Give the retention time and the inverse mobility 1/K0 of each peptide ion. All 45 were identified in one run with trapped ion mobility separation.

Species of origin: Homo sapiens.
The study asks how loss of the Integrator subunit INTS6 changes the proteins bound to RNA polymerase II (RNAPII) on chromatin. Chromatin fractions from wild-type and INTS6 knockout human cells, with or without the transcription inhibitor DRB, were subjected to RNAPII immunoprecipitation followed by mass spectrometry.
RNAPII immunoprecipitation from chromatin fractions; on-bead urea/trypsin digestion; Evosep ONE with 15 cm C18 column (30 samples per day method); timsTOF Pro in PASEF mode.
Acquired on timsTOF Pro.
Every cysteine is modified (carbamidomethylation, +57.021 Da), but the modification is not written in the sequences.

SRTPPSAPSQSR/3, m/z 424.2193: 5.8 min, 1/K0 0.702
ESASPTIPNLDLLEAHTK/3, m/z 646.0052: 31.4 min, 1/K0 0.888
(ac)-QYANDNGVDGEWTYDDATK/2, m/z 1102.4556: 27.0 min, 1/K0 1.166
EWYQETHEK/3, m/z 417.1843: 11.4 min, 1/K0 0.724
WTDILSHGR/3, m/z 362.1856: 18.8 min, 1/K0 0.717
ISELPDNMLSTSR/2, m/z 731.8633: 25.5 min, 1/K0 0.981
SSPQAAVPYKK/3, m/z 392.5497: 9.3 min, 1/K0 0.718
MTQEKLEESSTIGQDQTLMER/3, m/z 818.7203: 20.8 min, 1/K0 0.931
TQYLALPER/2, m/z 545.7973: 22.5 min, 1/K0 0.859
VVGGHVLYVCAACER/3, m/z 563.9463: 18.7 min, 1/K0 0.817
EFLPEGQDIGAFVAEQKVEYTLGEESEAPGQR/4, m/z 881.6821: 38.4 min, 1/K0 1.051
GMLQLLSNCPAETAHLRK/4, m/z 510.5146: 26.2 min, 1/K0 0.778
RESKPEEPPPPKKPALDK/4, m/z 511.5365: 7.7 min, 1/K0 0.824
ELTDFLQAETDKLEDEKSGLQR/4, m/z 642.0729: 32.7 min, 1/K0 0.891
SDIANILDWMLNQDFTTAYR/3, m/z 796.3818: 42.9 min, 1/K0 0.926
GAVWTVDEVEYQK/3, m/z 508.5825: 26.2 min, 1/K0 0.749
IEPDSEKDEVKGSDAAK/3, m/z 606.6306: 7.7 min, 1/K0 0.833
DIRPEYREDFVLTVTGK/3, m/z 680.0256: 28.0 min, 1/K0 0.915
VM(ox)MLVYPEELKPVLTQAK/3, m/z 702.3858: 33.1 min, 1/K0 0.962
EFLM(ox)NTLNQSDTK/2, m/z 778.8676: 20.7 min, 1/K0 1.033
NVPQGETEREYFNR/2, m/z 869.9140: 14.9 min, 1/K0 1.067
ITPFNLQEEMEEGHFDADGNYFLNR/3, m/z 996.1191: 38.0 min, 1/K0 1.020
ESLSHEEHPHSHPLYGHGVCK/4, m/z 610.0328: 8.0 min, 1/K0 0.873
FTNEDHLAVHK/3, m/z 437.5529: 9.7 min, 1/K0 0.720
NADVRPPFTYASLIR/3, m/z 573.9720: 30.7 min, 1/K0 0.832
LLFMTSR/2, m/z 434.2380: 26.8 min, 1/K0 0.776
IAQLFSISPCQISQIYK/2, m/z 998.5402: 39.8 min, 1/K0 1.177
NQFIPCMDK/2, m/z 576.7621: 22.3 min, 1/K0 0.862
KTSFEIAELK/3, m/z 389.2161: 21.0 min, 1/K0 0.704
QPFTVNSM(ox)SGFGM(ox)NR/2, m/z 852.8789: 20.8 min, 1/K0 1.030
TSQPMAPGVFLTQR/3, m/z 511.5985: 28.3 min, 1/K0 0.822
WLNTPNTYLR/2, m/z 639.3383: 26.6 min, 1/K0 0.926
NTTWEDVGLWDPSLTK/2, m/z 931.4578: 37.4 min, 1/K0 1.097
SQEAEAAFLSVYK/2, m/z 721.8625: 28.9 min, 1/K0 0.974
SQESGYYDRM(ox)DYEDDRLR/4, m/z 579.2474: 14.8 min, 1/K0 0.822
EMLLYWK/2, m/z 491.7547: 31.5 min, 1/K0 0.815
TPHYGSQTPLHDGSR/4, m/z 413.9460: 9.2 min, 1/K0 0.670
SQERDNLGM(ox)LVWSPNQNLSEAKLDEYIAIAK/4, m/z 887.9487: 36.3 min, 1/K0 1.064
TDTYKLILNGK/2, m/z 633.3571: 20.7 min, 1/K0 0.957
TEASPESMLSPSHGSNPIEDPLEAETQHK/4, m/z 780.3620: 26.8 min, 1/K0 0.952
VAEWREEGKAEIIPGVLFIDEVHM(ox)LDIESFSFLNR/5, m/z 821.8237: 42.8 min, 1/K0 1.051
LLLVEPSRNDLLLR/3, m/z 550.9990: 31.5 min, 1/K0 0.832
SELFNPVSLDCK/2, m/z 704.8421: 29.4 min, 1/K0 0.965
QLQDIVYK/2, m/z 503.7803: 18.9 min, 1/K0 0.871
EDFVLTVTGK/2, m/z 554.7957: 27.3 min, 1/K0 0.854